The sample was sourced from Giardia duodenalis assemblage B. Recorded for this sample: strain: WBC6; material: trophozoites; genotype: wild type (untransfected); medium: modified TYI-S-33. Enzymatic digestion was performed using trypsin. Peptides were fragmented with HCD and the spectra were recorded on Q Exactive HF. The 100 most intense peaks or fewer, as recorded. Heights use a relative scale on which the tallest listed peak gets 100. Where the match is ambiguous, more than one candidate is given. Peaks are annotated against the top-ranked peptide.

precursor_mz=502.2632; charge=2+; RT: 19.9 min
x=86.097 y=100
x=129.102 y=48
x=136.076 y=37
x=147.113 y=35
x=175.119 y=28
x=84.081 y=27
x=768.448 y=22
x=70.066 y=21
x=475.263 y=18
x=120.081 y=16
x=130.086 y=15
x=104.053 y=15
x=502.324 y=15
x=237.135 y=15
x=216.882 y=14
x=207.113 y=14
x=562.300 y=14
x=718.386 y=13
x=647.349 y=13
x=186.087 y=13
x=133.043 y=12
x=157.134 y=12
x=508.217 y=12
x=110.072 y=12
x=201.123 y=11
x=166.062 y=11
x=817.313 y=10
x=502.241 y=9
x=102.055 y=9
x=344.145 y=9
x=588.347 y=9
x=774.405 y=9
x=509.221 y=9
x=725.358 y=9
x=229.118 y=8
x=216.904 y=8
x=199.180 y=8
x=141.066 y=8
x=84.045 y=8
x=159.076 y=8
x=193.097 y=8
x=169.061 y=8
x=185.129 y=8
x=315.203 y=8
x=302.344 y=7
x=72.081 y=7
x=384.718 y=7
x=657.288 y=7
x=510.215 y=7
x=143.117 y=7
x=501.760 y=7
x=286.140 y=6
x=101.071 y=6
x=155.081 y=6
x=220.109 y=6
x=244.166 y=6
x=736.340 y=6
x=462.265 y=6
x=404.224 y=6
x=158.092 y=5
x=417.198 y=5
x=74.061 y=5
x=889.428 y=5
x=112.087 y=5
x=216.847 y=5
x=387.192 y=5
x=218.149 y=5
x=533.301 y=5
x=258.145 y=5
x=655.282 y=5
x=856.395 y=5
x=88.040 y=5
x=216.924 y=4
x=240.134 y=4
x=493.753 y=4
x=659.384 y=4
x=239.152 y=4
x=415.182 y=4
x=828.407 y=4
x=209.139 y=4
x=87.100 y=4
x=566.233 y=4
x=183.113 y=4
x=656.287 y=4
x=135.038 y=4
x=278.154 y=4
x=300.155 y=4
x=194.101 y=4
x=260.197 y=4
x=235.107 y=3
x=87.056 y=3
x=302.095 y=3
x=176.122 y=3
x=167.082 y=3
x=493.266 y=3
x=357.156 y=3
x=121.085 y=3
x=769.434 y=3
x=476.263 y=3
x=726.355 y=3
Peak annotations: y1 175.12, y4 462.27, y5 533.30, y6 647.35, y7 718.39, b3 286.14, y1-NH3 158.09, b8-NH3 725.36, a3 258.15, parent-NH3++ 493.75, int DIA 300.16, Imm-V 72.08, Imm-T 74.06, Imm-L/I 86.10, Imm-N 87.06, Imm-D 88.04, Imm-R-NH3 112.09, Imm-L/I iso1 87.10, y1 iso1 176.12, b8-NH3 iso1 726.36
Peptide: GDIANAVTSR (0.90)
Molecular formula: C40H70N14O16 | Calculated mass: 1002.5094 Da | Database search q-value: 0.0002